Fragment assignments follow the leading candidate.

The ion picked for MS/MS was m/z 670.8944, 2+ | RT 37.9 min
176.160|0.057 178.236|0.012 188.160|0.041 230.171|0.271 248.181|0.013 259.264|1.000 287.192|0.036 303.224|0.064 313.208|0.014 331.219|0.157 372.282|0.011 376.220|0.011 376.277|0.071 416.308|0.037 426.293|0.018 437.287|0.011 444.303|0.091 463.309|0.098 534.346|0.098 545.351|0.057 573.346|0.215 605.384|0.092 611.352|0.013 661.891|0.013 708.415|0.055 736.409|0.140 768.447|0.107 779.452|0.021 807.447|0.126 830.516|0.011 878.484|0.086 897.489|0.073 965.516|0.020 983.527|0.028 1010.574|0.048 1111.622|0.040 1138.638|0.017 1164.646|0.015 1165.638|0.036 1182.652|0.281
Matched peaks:
376.277 y1 +K[TMT6plex]
463.309 y2 +S
534.346 y3 +A
605.384 y4 +A
768.447 y5 +Y
897.489 y6 +E
1010.574 y7 +I
331.219 b1 +[TMT6plex]-T
444.303 b2 +I
573.346 b3 +E
736.409 b4 +Y
807.447 b5 +A
878.484 b6 +A
965.516 b7 +S
426.293 b2-H2O
303.224 a1
416.308 a2
545.351 a3
708.415 a4
779.452 a5
661.891 precursor-H2O^2+
230.171 cleaved tag
Candidate peptides:
1) [TMT6plex]-TIEYAASK[TMT6plex]: firm
Theoretical neutral mass: 1339.7753 Da
From protein: Stage V sporulation protein AE (spoVAEA, P40870)
Protein positions: 20-27
Measured neutral mass: 1339.774 Da

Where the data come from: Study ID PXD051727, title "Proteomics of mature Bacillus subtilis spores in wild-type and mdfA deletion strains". Organism of origin: Bacillus subtilis PY79. Sample conditions: strain: PY79; material: mature spores; extract: high pH reversed-phase peptide fraction; fraction: 4. The protease used was trypsin. MS used: Orbitrap Fusion.